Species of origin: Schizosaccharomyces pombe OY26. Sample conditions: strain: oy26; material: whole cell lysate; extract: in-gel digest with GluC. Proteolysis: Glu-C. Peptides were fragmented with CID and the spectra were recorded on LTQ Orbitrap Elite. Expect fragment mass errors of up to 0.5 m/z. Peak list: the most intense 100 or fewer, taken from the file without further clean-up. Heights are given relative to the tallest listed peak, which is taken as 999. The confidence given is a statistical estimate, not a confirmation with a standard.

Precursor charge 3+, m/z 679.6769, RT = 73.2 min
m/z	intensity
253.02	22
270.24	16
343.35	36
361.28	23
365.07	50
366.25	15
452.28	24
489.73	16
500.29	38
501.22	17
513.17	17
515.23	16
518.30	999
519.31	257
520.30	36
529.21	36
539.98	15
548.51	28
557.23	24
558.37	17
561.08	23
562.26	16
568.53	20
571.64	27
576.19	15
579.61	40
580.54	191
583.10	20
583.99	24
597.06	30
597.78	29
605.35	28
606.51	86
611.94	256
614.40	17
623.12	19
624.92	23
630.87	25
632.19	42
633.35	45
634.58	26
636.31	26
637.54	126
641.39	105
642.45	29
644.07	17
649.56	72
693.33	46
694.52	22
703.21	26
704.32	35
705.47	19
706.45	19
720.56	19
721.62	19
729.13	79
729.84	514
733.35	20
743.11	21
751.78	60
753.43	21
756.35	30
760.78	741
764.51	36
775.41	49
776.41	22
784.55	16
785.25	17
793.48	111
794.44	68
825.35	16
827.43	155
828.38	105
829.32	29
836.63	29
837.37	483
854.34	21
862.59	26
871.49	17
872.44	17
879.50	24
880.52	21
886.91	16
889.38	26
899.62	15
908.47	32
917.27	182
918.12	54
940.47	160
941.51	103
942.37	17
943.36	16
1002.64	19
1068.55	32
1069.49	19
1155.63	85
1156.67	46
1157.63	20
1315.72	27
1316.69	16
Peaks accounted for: 365.07 [b3+] | 366.25 [b3+ 13C] | 452.28 [b4+] | 500.29 [y4-H2O+] | 501.22 [y4-H2O+ 13C] | 518.30 [y4+] | 519.31 [y4+ 13C] | 611.94 [y16+++] | 633.35 [y5+] | 637.54 [y11++] | 693.33 [b6+] | 694.52 [b6+ 13C] | 704.32 [y6+] | 705.47 [y6+ 13C] | 729.84 [y13++] | 760.78 [b14++] | 764.51 [b7+] | 775.41 [y7+] | 776.41 [y7+ 13C] | 793.48 [y14++] | 837.37 [y15++] | 879.50 [b8+] | 889.38 [y8+] | 917.27 [y16++]
Peptide: GFC[Carbamidomethyl]SKLADRLNAADIRTE
Est. probability: 99%
Next best: nothing close
Chemical formula: C85H141N27O29S; Theoretical neutral mass: 2036.0109 Da; Explained intensity: 60%; Organism: Schizosaccharomyces pombe; Residues the ladder does not order: G1-F2, R9-L10, I15-E18